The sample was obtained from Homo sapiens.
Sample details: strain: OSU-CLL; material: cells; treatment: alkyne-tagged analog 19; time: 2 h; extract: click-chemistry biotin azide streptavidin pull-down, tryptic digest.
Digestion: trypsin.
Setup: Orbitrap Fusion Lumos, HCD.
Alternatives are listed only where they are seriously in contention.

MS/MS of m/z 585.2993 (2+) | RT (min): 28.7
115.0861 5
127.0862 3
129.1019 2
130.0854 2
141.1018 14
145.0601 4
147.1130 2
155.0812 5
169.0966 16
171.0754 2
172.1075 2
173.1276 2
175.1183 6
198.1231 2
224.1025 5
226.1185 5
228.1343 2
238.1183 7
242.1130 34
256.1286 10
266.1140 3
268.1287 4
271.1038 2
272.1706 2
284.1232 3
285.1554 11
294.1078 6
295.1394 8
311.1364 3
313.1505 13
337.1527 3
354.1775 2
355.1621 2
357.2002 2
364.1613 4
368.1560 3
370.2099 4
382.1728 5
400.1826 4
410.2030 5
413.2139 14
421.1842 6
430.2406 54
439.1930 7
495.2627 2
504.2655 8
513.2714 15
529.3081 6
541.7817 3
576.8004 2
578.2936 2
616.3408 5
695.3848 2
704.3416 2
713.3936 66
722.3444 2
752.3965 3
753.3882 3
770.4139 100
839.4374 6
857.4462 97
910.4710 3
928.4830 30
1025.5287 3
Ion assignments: 175.1183 (y(1) +R), 430.2406 (y(4) +PTG), 529.3081 (y(5) +V), 616.3408 (y(6) +S), 713.3936 (y(7) +P), 357.2002 (y(7)++), 770.4139 (y(8) +G), 857.4462 (y(9) +S), 928.4830 (y(10) +A), 1025.5287 (y(11) +P), 513.2714 (y(11)++), 541.7817 (y(12)++ +G), 145.0601 (b(2) +SG), 242.1130 (b(3) +P), 313.1505 (b(4) +A), 400.1826 (b(5) +S), 413.2139 (y(4)-NH3), 695.3848 (y(7)-H2O), 752.3965 (y(8)-H2O), 753.3882 (y(8)-NH3), 839.4374 (y(9)-H2O), 910.4710 (y(10)-H2O), 504.2655 (y(11)-H2O++), 224.1025 (b(3)-H2O), 295.1394 (b(4)-H2O), 382.1728 (b(5)-H2O), 439.1930 (b(6)-H2O), 722.3444 (b(9)-H2O), 285.1554 (a(4)), 127.0862 (GP-CO internal), 141.1018 (PA-CO internal), 155.0812 (GP internal), 169.0966 (PA internal), 226.1185 (GPA internal), 238.1183 (PAS-H2O internal), 256.1286 (PAS internal), 410.2030 (PASGP internal)
Ranked matches: {"SGPASGPSVPTGR": 0.99}
Molecular formula: C48H80N16O18 | Explained intensity: 88% | Bond coverage: 10 of 12 | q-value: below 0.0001 | From protein: Transcription factor RelB (RELB, Q01201) | Measured neutral mass: 1168.584 Da | Residues whose order the peaks leave open: P10-G12